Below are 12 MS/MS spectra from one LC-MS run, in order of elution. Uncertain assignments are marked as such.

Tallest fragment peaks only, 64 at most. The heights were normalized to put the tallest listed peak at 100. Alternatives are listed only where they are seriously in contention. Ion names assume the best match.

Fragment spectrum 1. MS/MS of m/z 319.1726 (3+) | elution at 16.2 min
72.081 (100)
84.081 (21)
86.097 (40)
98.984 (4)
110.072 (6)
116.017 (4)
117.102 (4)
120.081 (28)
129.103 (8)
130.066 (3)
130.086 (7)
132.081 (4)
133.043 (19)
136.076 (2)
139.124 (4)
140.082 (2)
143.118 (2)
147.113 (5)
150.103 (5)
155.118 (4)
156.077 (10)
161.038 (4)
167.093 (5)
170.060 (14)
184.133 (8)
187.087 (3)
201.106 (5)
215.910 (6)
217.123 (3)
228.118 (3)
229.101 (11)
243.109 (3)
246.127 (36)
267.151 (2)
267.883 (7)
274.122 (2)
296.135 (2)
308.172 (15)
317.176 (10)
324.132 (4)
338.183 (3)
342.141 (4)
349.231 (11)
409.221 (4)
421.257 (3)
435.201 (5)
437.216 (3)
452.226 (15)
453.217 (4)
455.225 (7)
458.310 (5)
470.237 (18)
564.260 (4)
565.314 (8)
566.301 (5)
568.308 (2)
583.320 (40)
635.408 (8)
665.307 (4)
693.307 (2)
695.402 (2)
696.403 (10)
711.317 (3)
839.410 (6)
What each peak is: 156.08 is y1 | 342.14 is y3 | 455.23 is y4 | 228.12 is y4(2+) | 583.32 is y5 | 696.40 is y6 | 324.13 is y3-H2O | 437.22 is y4-H2O | 565.31 is y5-H2O | 133.04 is a1 | 72.08 is V immonium | 84.08 is K-NH3 immonium | 86.10 is L/I immonium | 110.07 is H immonium
Top candidate: C[Carbamidomethyl]VLKIGEH (98%)

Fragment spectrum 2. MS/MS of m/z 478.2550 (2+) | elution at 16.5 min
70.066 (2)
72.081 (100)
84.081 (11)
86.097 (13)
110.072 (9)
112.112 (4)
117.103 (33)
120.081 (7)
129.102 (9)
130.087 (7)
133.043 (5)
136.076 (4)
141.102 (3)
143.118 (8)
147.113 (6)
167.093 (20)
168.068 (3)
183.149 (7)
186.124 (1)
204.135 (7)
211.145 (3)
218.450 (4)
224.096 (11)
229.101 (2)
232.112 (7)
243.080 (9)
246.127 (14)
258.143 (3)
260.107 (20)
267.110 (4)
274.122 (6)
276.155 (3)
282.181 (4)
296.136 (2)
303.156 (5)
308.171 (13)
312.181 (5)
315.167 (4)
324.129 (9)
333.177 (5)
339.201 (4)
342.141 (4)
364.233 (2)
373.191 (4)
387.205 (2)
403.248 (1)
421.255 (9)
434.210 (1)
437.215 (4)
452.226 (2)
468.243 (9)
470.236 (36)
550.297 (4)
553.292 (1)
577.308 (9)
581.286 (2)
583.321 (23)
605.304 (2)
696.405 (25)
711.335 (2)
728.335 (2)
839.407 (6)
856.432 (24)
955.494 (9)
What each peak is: 147.11 is y1 | 276.16 is y2 | 470.24 is y3 | 583.32 is y4 | 696.41 is y5 | 856.43 is y6 | 260.11 is b2 | 373.19 is b3 | 129.10 is y1-H2O | 130.09 is y1-NH3 | 258.14 is y2-H2O | 452.23 is y3-H2O | 839.41 is y6-NH3 | 232.11 is a2 | 246.13 is int C[Carbamidomethyl]L-CO | 274.12 is int C[Carbamidomethyl]L | 296.14 is int H[Carbamidomethyl]E-CO | 308.17 is int LH[Carbamidomethyl] | 324.13 is int H[Carbamidomethyl]E | 387.21 is int C[Carbamidomethyl]LL | 421.26 is int LLH[Carbamidomethyl] | 437.22 is int LH[Carbamidomethyl]E | 550.30 is int LLH[Carbamidomethyl]E | 581.29 is int C[Carbamidomethyl]LLH[Carbamidomethyl] | 72.08 is V immonium | 84.08 is K-NH3 immonium | 86.10 is L/I immonium | 110.07 is H immonium | 133.04 is C(cam) immonium
Top candidate: VC[Carbamidomethyl]LLH[Carbamidomethyl]EK (45%) or VC[Carbamidomethyl]LLHE[Carbamidomethyl]K (30%)

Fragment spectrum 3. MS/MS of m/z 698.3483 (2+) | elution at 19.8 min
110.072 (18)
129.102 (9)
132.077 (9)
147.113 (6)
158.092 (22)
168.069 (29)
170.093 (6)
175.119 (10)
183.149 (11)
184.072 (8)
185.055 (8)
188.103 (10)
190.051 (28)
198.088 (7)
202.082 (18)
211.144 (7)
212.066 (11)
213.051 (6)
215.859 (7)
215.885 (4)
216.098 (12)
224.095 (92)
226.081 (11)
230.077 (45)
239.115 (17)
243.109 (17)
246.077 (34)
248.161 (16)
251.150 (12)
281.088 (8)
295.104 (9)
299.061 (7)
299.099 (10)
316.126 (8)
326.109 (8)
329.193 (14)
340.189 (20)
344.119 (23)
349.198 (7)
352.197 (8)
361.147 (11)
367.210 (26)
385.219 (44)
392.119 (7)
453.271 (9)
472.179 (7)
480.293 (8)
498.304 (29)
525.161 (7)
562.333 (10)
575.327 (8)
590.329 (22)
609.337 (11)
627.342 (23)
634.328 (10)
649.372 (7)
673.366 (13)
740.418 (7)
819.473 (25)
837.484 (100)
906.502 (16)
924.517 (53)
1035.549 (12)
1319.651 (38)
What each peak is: 147.11 is y1 | 248.16 is y2 | 385.22 is y3 | 498.30 is y4 | 627.34 is y5 | 837.48 is y7 | 924.52 is y8 | 230.08 is b2 | 344.12 is b3 | 472.18 is b4 | 129.10 is y1-H2O | 367.21 is y3-H2O | 480.29 is y4-H2O | 609.34 is y5-H2O | 819.47 is y7-H2O | 906.50 is y8-H2O | 1035.55 is y9-NH3 | 212.07 is b2-H2O | 326.11 is b3-H2O | 202.08 is a2 | 316.13 is a3 | 183.15 is int PI-CO | 188.10 is int QS-CO | 198.09 is int QS-H2O | 211.14 is int PI | 216.10 is int QS | 239.12 is int HT | 243.11 is int NQ | 251.15 is int LH | 340.19 is int PIE | 352.20 is int LHT | 453.27 is int PIEL | 590.33 is int PIELH | 110.07 is H immonium
Top candidate: [Carbamidomethyl]-GDNQSPIELHTK (70%)

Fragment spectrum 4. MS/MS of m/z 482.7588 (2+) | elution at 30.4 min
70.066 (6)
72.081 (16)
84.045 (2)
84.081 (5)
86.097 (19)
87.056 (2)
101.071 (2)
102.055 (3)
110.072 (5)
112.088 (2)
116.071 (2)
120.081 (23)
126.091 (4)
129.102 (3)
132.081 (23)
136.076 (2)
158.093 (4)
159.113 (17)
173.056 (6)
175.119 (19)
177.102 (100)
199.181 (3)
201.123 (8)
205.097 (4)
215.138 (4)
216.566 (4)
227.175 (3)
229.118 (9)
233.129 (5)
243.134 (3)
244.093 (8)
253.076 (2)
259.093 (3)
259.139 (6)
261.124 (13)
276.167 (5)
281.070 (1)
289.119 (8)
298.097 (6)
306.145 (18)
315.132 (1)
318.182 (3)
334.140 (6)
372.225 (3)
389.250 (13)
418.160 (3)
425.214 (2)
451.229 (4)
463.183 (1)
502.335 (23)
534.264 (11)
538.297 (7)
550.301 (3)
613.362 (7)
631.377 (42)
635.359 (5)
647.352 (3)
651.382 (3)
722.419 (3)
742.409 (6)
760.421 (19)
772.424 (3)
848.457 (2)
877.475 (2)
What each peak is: 175.12 is y1 | 276.17 is y2 | 389.25 is y3 | 502.34 is y4 | 631.38 is y5 | 760.42 is y6 | 205.10 is b1 | 334.14 is b2 | 463.18 is b3 | 158.09 is y1-NH3 | 259.14 is y2-NH3 | 372.23 is y3-NH3 | 613.36 is y5-H2O | 742.41 is y6-H2O | 177.10 is a1 | 306.15 is a2 | 199.18 is int IL-CO | 215.14 is int LT | 227.18 is int IL | 243.13 is int EI | 259.09 is int EE | 84.05 is E-H2O immonium | 86.10 is L/I immonium | 102.06 is E immonium | 112.09 is R-NH3 immonium | 120.08 is F immonium
Top candidate: [Carbamidomethyl]-FEEILTR (85%)

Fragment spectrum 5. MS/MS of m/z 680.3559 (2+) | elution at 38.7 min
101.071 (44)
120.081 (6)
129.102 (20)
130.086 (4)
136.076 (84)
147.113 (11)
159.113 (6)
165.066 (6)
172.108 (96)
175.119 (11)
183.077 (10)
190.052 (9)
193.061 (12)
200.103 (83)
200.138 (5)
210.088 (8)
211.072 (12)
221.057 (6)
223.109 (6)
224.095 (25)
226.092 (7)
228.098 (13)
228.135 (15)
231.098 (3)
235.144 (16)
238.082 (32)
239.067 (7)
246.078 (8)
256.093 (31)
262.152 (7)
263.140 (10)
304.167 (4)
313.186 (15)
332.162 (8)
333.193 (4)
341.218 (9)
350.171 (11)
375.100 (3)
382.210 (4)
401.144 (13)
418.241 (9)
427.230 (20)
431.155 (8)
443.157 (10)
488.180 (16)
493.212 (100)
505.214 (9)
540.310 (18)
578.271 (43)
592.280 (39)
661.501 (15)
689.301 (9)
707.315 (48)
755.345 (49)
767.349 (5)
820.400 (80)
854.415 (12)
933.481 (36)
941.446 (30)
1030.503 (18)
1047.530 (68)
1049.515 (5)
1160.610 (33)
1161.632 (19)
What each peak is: 175.12 is y1 | 262.15 is y2 | 418.24 is y4 | 578.27 is y5 | 707.32 is y6 | 820.40 is y7 | 933.48 is y8 | 1047.53 is y9 | 1160.61 is y10 | 200.10 is b2 | 313.19 is b3 | 427.23 is b4 | 540.31 is b5 | 689.30 is y6-H2O | 1030.50 is y9-NH3 | 101.07 is a1 | 172.11 is a2 | 200.14 is int LN-CO | 228.14 is int LN | 341.22 is int LNL
Top candidate: [Carbamidomethyl]-AALNLLEC[Carbamidomethyl]GVSR (70%)

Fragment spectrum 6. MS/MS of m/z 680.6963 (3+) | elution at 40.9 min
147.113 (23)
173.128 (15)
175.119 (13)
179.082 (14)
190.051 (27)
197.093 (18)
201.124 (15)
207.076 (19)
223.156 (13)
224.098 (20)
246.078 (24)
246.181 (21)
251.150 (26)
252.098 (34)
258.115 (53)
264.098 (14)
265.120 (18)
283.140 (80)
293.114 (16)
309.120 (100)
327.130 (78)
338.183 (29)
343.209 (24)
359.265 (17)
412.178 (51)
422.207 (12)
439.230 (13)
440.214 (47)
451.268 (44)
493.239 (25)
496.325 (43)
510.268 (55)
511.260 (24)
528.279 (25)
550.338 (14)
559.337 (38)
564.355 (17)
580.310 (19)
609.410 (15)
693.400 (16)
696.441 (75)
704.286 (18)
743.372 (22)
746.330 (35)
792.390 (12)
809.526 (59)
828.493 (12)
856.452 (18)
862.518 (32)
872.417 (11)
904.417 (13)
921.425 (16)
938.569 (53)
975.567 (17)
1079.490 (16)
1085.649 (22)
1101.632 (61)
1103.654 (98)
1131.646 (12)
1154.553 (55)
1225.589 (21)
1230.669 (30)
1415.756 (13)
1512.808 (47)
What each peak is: no ion series assigned
Top candidate: unknown

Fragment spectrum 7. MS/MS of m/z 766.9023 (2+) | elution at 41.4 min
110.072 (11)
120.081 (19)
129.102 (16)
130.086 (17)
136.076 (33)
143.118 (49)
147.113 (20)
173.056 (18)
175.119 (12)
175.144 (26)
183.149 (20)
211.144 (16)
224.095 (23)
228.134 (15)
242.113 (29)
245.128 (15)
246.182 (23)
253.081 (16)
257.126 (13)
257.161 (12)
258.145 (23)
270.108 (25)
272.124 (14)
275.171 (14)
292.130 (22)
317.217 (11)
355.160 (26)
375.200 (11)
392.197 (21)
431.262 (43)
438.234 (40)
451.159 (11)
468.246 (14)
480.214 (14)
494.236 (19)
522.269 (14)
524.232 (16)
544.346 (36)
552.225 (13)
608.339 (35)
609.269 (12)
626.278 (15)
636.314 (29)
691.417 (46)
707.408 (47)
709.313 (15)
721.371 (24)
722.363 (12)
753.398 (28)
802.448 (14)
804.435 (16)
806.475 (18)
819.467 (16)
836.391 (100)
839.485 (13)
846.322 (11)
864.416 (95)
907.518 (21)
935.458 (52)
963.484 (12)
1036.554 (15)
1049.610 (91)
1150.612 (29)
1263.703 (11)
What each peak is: 147.11 is y1 | 275.17 is y2 | 438.23 is y3 | 608.34 is y5 | 707.41 is y6 | 806.48 is y7 | 907.52 is y8 | 1150.61 is y10 | 1263.70 is y11 | 173.06 is b1 | 270.11 is b2 | 626.28 is b5 | 129.10 is y1-H2O | 130.09 is y1-NH3 | 257.16 is y2-H2O | 258.15 is y2-NH3 | 709.31 is b6-H2O | 242.11 is a2 | 136.08 is Y immonium
Top candidate: [Carbamidomethyl]-DPLNETVVGLYQK (80%) or D[Carbamidomethyl]PLNETVVGLYQK (5%)

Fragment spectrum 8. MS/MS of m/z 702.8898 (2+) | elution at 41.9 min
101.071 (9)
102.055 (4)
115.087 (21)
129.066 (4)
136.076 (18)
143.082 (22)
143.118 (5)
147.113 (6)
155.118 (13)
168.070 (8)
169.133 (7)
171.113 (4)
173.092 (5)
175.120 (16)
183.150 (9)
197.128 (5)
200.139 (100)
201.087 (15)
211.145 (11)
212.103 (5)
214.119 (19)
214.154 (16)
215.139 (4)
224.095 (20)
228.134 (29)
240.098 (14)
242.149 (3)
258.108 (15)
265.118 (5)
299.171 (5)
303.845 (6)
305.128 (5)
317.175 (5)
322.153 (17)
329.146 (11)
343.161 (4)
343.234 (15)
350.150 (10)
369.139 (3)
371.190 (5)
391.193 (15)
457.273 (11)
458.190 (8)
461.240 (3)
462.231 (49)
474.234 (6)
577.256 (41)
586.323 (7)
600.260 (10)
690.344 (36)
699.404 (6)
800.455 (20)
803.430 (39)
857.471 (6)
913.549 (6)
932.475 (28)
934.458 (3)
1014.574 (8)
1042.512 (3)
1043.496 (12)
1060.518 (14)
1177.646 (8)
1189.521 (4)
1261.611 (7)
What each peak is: 147.11 is y1 | 343.23 is y3 | 457.27 is y4 | 586.32 is y5 | 699.40 is y6 | 800.46 is y7 | 913.55 is y8 | 1014.57 is y9 | 1177.65 is y10 | 228.13 is b2 | 391.19 is b3 | 474.23 is b4-H2O | 200.14 is a2 | 102.06 is E immonium | 136.08 is Y immonium
Top candidate: [Carbamidomethyl]-GIYTLTLENPVK (70%)

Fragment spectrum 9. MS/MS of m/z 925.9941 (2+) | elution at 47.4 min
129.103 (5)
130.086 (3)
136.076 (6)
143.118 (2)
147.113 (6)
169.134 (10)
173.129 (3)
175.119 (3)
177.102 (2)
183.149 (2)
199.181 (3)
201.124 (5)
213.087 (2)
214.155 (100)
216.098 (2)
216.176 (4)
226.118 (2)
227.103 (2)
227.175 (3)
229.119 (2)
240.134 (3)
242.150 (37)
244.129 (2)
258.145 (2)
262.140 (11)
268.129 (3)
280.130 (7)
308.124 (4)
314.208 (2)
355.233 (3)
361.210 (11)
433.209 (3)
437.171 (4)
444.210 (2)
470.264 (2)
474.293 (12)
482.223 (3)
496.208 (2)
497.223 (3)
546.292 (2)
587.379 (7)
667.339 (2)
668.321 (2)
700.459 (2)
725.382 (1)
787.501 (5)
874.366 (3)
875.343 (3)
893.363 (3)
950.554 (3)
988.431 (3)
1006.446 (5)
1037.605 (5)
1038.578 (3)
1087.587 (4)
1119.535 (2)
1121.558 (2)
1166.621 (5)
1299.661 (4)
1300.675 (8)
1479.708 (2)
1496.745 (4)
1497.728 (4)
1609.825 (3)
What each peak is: 147.11 is y1 | 262.14 is y2 | 361.21 is y3 | 474.29 is y4 | 587.38 is y5 | 700.46 is y6 | 787.50 is y7 | 950.55 is y8 | 1037.61 is y9 | 1166.62 is y10 | 1496.75 is y13 | 1609.83 is y14 | 242.15 is b2 | 355.23 is b3 | 470.26 is b4 | 129.10 is y1-H2O | 130.09 is y1-NH3 | 244.13 is y2-H2O | 1479.71 is y13-NH3 | 667.34 is b6-H2O | 668.32 is b6-NH3 | 214.16 is a2 | 173.13 is int SL-CO | 199.18 is int II-CO | 201.12 is int SL | 216.10 is int NT | 227.18 is int II | 229.12 is int ID | 314.21 is int SLL | 444.21 is int IDNT | 136.08 is Y immonium
Top candidate: [Carbamidomethyl]-AIIDNTESYSLLIVDK (70%)

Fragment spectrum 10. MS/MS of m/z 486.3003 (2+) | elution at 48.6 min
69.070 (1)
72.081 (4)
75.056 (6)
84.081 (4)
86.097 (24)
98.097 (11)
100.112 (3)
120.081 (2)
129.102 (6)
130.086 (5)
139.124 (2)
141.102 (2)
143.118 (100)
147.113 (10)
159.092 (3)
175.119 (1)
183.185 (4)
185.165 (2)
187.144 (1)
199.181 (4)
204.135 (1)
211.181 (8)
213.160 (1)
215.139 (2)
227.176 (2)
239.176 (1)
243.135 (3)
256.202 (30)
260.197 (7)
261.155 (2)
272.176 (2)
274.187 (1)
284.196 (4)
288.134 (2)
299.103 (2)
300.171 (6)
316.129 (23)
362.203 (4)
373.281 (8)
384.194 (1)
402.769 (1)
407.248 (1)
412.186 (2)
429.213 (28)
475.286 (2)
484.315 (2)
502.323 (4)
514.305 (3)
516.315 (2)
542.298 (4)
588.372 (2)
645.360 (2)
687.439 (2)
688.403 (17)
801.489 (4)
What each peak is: 147.11 is y1 | 260.20 is y2 | 373.28 is y3 | 502.32 is y4 | 688.40 is y5 | 801.49 is y6 | 284.20 is b2 | 129.10 is y1-H2O | 130.09 is y1-NH3 | 484.32 is y4-H2O | 143.12 is a1 | 256.20 is a2 | 199.18 is int IL-CO | 215.14 is int EI-CO | 227.18 is int IL | 243.14 is int EI | 272.18 is int IW-CO | 288.13 is int WE-CO | 300.17 is int IW | 316.13 is int WE | 429.21 is int IWE | 542.30 is int IWEI | 84.08 is K-NH3 immonium | 86.10 is L/I immonium | 159.09 is W immonium
Top candidate: [Carbamidomethyl]-LIWEILK (70%) or [Carbamidomethyl]-IIWELIK (20%)

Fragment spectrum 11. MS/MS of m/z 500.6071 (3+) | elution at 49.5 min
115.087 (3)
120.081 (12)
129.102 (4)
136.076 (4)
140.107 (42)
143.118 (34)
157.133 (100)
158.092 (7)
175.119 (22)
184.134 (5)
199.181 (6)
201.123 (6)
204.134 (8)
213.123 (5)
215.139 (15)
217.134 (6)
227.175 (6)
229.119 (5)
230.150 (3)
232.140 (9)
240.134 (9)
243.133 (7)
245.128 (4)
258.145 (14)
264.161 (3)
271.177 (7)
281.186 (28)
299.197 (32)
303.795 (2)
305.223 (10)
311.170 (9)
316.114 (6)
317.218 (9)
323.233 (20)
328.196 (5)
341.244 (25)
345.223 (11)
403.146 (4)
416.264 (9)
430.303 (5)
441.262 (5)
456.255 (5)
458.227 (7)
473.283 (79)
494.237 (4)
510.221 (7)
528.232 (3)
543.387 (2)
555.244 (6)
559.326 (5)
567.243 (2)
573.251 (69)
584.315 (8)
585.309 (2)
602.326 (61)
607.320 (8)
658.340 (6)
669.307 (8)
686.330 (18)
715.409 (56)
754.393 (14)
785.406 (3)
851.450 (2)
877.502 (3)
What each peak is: 175.12 is y1 | 345.22 is y3 | 416.26 is y4 | 473.28 is y5 | 602.33 is y6 | 715.41 is y7 | 258.15 is b2 | 458.23 is b4 | 573.25 is b5 | 686.33 is b6 | 785.41 is b7 | 158.09 is y1-NH3 | 271.18 is y2-NH3 | 328.20 is y3-NH3 | 456.26 is y5-NH3 | 584.32 is y6-H2O | 240.13 is b2-H2O | 311.17 is b3-H2O | 555.24 is b5-H2O | 143.12 is a1 | 230.15 is a2 | 658.34 is a6 | 201.12 is int DL-CO | 215.14 is int LE-CO | 229.12 is int DL | 243.13 is int LE | 316.11 is int AED | 403.15 is int SAED
Top candidate: [Carbamidomethyl]-LSAEDLVLEGAGLR (70%)

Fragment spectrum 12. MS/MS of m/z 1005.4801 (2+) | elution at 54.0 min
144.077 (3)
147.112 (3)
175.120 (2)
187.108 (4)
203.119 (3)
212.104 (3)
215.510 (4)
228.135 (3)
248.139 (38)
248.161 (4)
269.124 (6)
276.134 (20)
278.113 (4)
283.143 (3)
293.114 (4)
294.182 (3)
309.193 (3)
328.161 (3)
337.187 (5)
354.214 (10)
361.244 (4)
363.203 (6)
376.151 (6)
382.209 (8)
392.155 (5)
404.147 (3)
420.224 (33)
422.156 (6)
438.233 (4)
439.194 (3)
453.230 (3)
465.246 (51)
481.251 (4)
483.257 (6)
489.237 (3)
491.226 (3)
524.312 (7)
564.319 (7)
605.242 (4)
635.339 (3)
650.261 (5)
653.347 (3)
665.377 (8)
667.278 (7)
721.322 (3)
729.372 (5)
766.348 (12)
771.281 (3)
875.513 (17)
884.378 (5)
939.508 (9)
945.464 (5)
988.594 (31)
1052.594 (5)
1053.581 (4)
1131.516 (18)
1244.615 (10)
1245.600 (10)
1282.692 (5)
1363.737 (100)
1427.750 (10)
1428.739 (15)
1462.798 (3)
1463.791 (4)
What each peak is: 147.11 is y1 | 248.16 is y2 | 361.24 is y3 | 524.31 is y4 | 653.35 is y5 | 945.46 is y7 | 1131.52 is y9 | 1244.62 is y10 | 729.37 is y12(2+) | 276.13 is b2 | 439.19 is b3 | 667.28 is b5 | 766.35 is b6 | 635.34 is y5-H2O | 650.26 is b5-NH3 | 248.14 is a2 | 328.16 is int NNV | 392.16 is int YNN | 404.15 is int EYE-H2O | 422.16 is int EYE | 491.23 is int YNNV
Top candidate: [Carbamidomethyl]-AFYNNVLGEYEEYITK (75%)

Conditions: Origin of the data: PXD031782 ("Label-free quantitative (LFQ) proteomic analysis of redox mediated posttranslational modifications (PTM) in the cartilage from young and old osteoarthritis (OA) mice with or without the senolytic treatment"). Sample species: Mus musculus. The study asks whether intra-articular senolytic treatment (UBX0101, a p53/MDM2 interaction inhibitor) changes oxidative post-translational modifications (advanced glycation and lipoxidation end products) and protein abundance in knee joint cartilage of young and aged mice with surgically induced osteoarthritis. Young (10 week) and aged (19 month) male mice received anterior cruciate ligament transection and then vehicle or UBX0101 injections, and cartilage proteins were analysed by label-free proteomics. Experimental condition: strain: C57BL/6; material: knee joint cartilage; health: osteoarthritis (anterior cruciate ligament transection). The sample was digested using trypsin. The instrument in this experiment was Q Exactive HF.